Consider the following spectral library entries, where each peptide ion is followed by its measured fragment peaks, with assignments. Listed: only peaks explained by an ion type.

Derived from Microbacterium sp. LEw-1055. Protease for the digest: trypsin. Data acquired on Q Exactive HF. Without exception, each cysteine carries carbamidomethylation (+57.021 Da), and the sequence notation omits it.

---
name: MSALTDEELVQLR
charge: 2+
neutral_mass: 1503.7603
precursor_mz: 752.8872
mzs: [104.053,175.119,191.085,201.069,272.104,290.116,628.419,757.463,886.498,1001.522,1102.571,1215.650]
intensities: [28,25,19,62,100,31,23,17,33,53,81,19]
ann: ["immonium M","y1","a2","b2-18","b3-18","b3","y5","y6","y7","y8","y9","y10"]
Estimated confidence: high, 99%

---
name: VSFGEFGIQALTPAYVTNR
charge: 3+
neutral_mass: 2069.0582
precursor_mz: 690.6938
mzs: [159.113,169.097,175.119,187.108,332.161,390.211,489.281,652.344,723.378,820.429,837.411,921.472]
intensities: [6,30,23,12,20,9,8,36,21,100,6,19]
ann: ["a2","b2-18","y1","b2","internal-PAY","y3","y4","y5","y6","y7","b8","y8"]
Estimated confidence: high, 99%